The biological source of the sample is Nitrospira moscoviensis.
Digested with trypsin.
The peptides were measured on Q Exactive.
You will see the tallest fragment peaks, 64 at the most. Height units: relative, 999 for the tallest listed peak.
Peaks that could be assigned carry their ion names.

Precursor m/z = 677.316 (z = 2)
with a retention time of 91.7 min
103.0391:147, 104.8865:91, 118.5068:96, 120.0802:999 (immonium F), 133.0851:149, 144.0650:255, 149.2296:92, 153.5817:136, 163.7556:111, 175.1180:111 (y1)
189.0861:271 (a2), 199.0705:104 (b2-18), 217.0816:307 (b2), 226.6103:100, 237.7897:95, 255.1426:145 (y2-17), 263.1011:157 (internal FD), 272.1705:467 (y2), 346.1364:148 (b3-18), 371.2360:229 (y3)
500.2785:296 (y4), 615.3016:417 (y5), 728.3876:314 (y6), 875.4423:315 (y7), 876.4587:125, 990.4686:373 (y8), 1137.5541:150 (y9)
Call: DTFDFLDEVPR, probability 99%
Modifications: none
Elemental formula: C61H88N14O21
Calculated monoisotopic mass: 1352.6248 Da
Bonds covered: 9 of 10
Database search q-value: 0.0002
Residues the ladder does not order: D1-T2